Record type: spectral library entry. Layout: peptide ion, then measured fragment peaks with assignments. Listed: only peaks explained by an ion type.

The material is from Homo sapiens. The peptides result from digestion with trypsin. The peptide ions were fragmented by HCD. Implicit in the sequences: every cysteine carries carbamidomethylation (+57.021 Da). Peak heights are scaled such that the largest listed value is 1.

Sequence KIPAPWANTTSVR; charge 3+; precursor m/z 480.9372
141.102 0.16 "internal PA-CO"
159.092 0.52 "Imm-W"
169.097 0.23 "internal PA"
175.119 0.23 "y1+"
224.175 0.07 "b2-H2O+"
242.186 0.19 "b2+"
256.145 0.19 "internal PW-CO"
266.149 0.08 "internal PAP"
274.187 0.08 "y2+"
284.140 0.41 "internal PW"
330.175 0.15 "y6-H2O++"
330.669 0.09 "y6-NH3++"
355.176 0.16 "internal APW"
361.215 0.29 "y3+"
393.249 0.08 "b4-NH3+"
410.276 0.31 "b4+"
452.227 0.20 "internal PAPW"
462.268 0.65 "y4+"
469.220 0.07 "internal PWAN"
507.261 0.38 "y9-H2O++"
507.330 0.22 "b5+"
507.759 0.47 "y9-NH3++"
516.268 0.23 "y9++"
523.267 0.15 "internal PAPWA"
563.314 0.48 "y5+"
659.349 0.27 "y6-H2O+"
660.334 0.33 "y6-NH3+"
677.357 1.00 "y6+"
693.408 0.22 "b6+"
730.381 0.26 "y7-H2O+"
731.371 0.41 "y7-NH3+"
748.394 0.48 "y7+"
764.443 0.11 "b7+"
916.463 0.07 "y8-H2O+"
917.455 0.15 "y8-NH3+"
934.481 0.10 "y8+"
1013.514 0.09 "y9-H2O+"
1014.504 0.09 "y9-NH3+"
Estimated probability: 99%

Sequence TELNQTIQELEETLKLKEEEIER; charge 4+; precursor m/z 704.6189
101.071 0.22 "Imm-Q"
102.055 0.20 "Imm-E"
175.119 0.17 "y1+"
187.144 0.24 "internal TI-CO"
197.128 0.13 "internal TI-H2O"
203.103 0.79 "a2+"
213.087 0.18 "b2-H2O+"
215.139 0.17 "internal TI"
228.135 0.14 "internal LN"
231.098 1.00 "b2+"
242.150 0.10 "internal IQ"
243.109 0.19 "internal NQ"
258.108 0.14 "internal QE"
456.318 0.34 "internal TLKL"
586.289 0.11 "b5+"
587.327 0.12 "y9++"
687.333 0.14 "b6+"
694.396 0.12 "y11++"
694.902 0.13 "y11++ M+1"
700.365 0.15 "precursor-NH3++++"
758.914 0.24 "y12++"
804.372 0.17 "y6+"
823.436 0.41 "y13++"
862.465 0.11 "y21+++"
879.979 0.31 "y14++"
932.469 0.16 "y7+"
935.489 0.13 "y15-H2O++"
944.500 0.35 "y15++"
1000.024 0.31 "y16-NH3++"
1008.530 0.56 "y16++"
1045.558 0.17 "y8+"
1065.071 0.22 "y17++"
1115.601 0.25 "y18++"
Estimated probability: 99%

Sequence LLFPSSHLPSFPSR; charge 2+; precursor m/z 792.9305
110.072 0.08 "Imm-H"
120.081 0.35 "Imm-F"
157.098 0.03 "internal PS-CO"
175.119 0.10 "y1+"
183.150 0.03 "internal LP-CO"
185.093 0.02 "internal PS"
199.181 0.34 "a2+"
211.145 0.02 "internal LP"
217.133 0.03 "internal FP-CO"
223.156 0.02 "internal HL-CO"
225.099 0.03 "internal SH"
227.176 0.56 "b2+"
245.129 0.02 "internal FP"
251.151 0.04 "internal HL"
338.182 0.03 "internal SHL"
342.178 0.03 "y3-NH3+"
359.204 0.14 "y3+"
374.244 0.05 "b3+"
409.184 0.09 "internal PSSH"
470.754 0.04 "y8++"
506.272 0.03 "y4+"
514.271 0.06 "y9++"
522.268 0.23 "internal PSSHL"
557.787 0.05 "y10++"
593.304 0.02 "y5+"
597.308 0.06 "y11-H2O++"
606.312 0.81 "y11++"
670.842 0.04 "y12-H2O++"
679.846 0.53 "y12++"
690.357 1.00 "y6+"
736.389 0.05 "y13++"
754.424 0.02 "a7+"
764.409 0.03 "b7-H2O+"
782.422 0.08 "b7+"
803.441 0.22 "y7+"
867.512 0.04 "a8+"
895.504 0.09 "b8+"
940.503 0.16 "y8+"
1027.532 0.09 "y9+"
1114.566 0.12 "y10+"
1194.599 0.03 "y11-NH3+"
1211.618 0.63 "y11+"
1358.686 0.10 "y12+"
Estimated probability: 99%